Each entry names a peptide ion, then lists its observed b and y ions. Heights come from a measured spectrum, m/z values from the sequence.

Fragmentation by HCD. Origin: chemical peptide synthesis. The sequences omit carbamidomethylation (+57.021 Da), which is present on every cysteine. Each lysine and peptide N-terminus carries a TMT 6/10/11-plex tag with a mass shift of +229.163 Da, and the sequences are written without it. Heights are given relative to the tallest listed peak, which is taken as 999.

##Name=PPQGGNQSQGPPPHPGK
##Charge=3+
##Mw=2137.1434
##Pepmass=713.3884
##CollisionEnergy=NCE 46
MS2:
327.223	40 <b1+>;
376.276	210 <y1+>;
431.261	60 <y6++>;
433.297	260 <y2+>;
530.350	999 <y3+>;
552.334	210 <b3+>;
609.356	80 <b4+>;
666.377	120 <b5+>;
667.409	100 <y4+>;
764.462	100 <y5+>;
780.420	170 <b6+>;
861.514	50 <y6+>;
908.479	90 <b7+>;
995.511	50 <b8+>;
1123.569	60 <b9+>;
1180.591	80 <b10+>

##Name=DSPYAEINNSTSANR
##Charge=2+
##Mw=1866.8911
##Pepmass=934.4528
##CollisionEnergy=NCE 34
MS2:
175.119	270 <y1+>;
289.162	50 <y2+>;
345.197	999 <b1+>;
360.199	60 <y3+>;
432.229	679 <b2+>;
447.231	90 <y4+>;
529.282	30 <b3+>;
548.279	60 <y5+>;
635.311	80 <y6+>;
692.345	210 <b4+>;
718.842	20 <y13++>;
749.354	80 <y7+>;
763.382	200 <b5+>;
863.397	160 <y8+>;
892.425	400 <b6+>;
976.481	210 <y9+>;
1005.509	140 <b7+>;
1105.523	110 <y10+>;
1119.552	50 <b8+>;
1176.560	100 <y11+>;
1233.595	40 <b9+>;
1320.627	20 <b10+>;
1339.624	40 <y12+>;
1421.675	20 <b11+>;
1436.676	180 <y13+>;
1523.708	160 <y14+>;
1693.787	20 <b14+>

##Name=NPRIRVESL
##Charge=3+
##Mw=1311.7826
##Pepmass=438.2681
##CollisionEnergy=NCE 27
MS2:
132.102	999 <y1+>;
219.134	812 <y2+>;
299.187	500 <b3++>;
344.213	562 <b1+>;
433.780	156 <b5++>;
485.296	343 <y8++>;
603.346	94 <y5+>;
716.430	281 <y6+>

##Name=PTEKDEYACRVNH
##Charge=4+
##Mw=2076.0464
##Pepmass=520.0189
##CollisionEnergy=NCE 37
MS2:
156.077	470 <y1+>;
270.120	60 <y2+>;
343.164	20 <y5++>;
378.682	30 <y6++>;
428.271	30 <b2+>;
457.789	130 <b4++>;
460.214	60 <y7++>;
515.303	629 <b5++>;
524.735	50 <y8++>;
525.289	20 <y4+>;
557.313	40 <b3+>;
570.296	190 <b10+++>;
579.824	669 <b6++>;
603.319	60 <b11+++>;
641.333	999 <b12+++>;
661.356	180 <b7++>;
685.320	130 <y5+>;
696.874	100 <b8++>;
756.357	130 <y6+>;
776.890	30 <b9++>;
875.923	30 <y12++>;
919.420	40 <y7+>

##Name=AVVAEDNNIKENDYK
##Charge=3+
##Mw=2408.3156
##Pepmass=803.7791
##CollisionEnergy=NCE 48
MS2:
301.207	999 <b1+>;
376.276	150 <y1+>;
400.276	679 <b2+>;
499.344	350 <b3+>;
539.339	240 <y2+>;
570.381	150 <b4+>;
654.366	30 <y3+>;
699.424	70 <b5+>;
768.409	30 <y4+>;
814.451	100 <b6+>;
897.452	20 <y5+>;
928.494	40 <b7+>;
1042.537	20 <b8+>

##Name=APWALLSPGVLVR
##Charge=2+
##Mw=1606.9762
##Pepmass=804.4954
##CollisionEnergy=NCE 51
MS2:
175.119	861 <y1+>;
274.187	115 <y2+>;
301.207	999 <b1+>;
387.271	80 <y3+>;
398.260	172 <b2+>;
486.340	23 <y4+>;
543.361	34 <y5+>;
584.339	310 <b3+>;
640.414	184 <y6+>;
655.377	562 <b4+>;
727.446	80 <y7+>;
768.461	218 <b5+>;
840.530	57 <y8+>;
881.545	34 <b6+>;
953.614	34 <y9+>;
968.577	23 <b7+>;
1024.651	46 <y10+>;
1210.731	11 <y11+>;
1307.783	23 <y12+>

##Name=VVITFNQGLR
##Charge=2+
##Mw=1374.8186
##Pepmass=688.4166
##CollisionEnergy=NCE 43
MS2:
175.119	679 <y1+>;
288.203	60 <y2+>;
329.239	999 <b1+>;
345.224	130 <y3+>;
428.307	779 <b2+>;
473.283	100 <y4+>;
541.391	470 <b3+>;
587.326	70 <y5+>;
642.439	480 <b4+>;
734.394	100 <y6+>;
789.507	140 <b5+>;
835.442	180 <y7+>;
903.550	100 <b6+>;
948.526	220 <y8+>;
1031.609	40 <b7+>;
1047.595	340 <y9+>;
1088.630	30 <b8+>

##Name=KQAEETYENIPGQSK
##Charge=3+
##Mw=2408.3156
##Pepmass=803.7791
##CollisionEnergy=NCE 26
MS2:
373.224	188 <y5++>;
376.276	14 <y1+>;
463.308	29 <y2+>;
522.808	14 <b5++>;
573.332	14 <b6++>;
648.388	29 <y4+>;
654.864	43 <b7++>;
719.385	87 <b8++>;
745.441	565 <y5+>;
776.406	391 <b9++>;
832.948	999 <b10++>;
858.525	14 <y6+>;
972.568	14 <y7+>;
974.015	14 <b13++>;
1101.610	14 <y8+>;
1664.890	58 <b10+>

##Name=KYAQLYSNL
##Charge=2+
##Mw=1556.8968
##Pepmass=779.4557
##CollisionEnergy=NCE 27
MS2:
246.145	100 <y2+>;
333.177	90 <y3+>;
475.297	210 <b4++>;
496.240	60 <y4+>;
531.839	609 <b5++>;
587.428	70 <b1+>;
609.324	40 <y5+>;
613.371	999 <b6++>;
656.887	729 <b7++>;
713.908	879 <b8++>;
737.383	20 <y6+>;
750.491	40 <b2+>;
821.529	60 <b3+>;
949.587	100 <b4+>;
1062.671	110 <b5+>;
1225.734	80 <b6+>;
1312.767	40 <b7+>

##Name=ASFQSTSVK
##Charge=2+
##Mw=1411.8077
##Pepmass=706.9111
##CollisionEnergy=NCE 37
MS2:
301.207	370 <b1+>;
376.276	999 <y1+>;
388.239	270 <b2+>;
475.344	160 <y2+>;
535.308	230 <b3+>;
562.376	170 <y3+>;
663.366	250 <b4+>;
851.446	130 <b6+>;
878.514	140 <y6+>;
938.478	240 <b7+>;
1037.547	150 <b8+>;
1112.615	200 <y8+>

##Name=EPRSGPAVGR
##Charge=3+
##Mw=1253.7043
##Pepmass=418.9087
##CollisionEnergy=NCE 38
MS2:
175.119	240 <y1+>;
232.140	50 <y2+>;
250.153	140 <y5++>;
306.687	80 <b3++>;
359.213	420 <b1+>;
378.714	40 <b5++>;
402.246	170 <y4+>;
448.757	999 <y9++>;
462.759	100 <b7++>;
499.299	160 <y5+>;
512.293	40 <b8++>;
540.804	50 <b9++>;
556.320	100 <y6+>;
643.352	160 <y7+>;
924.510	30 <b7+>

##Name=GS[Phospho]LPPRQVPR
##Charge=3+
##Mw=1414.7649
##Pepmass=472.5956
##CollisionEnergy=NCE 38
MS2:
175.119	370 <y1+>;
272.172	180 <y2+>;
287.192	110 <b1+>;
371.240	80 <y3+>;
376.730	120 <y6++>;
425.256	999 <y7++>;
454.190	90 <b2+>;
459.244	20 <b6++>;
481.798	280 <y8++>;
499.299	220 <y4+>;
523.273	50 <b7++>;
752.453	30 <y6+>

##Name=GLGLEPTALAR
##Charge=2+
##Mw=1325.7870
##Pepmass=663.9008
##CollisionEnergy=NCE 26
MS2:
175.119	470 <y1+>;
246.156	50 <y2+>;
287.192	160 <b1+>;
359.240	40 <y3+>;
400.276	260 <b2+>;
430.277	30 <y4+>;
457.297	100 <b3+>;
570.381	200 <b4+>;
628.378	909 <y6+>;
699.424	999 <b5+>;
757.420	140 <y7+>;
870.504	70 <y8+>;
897.524	60 <b7+>;
927.526	280 <y9+>;
968.561	200 <b8+>;
1040.610	100 <y10+>;
1081.646	150 <b9+>;
1152.683	250 <b10+>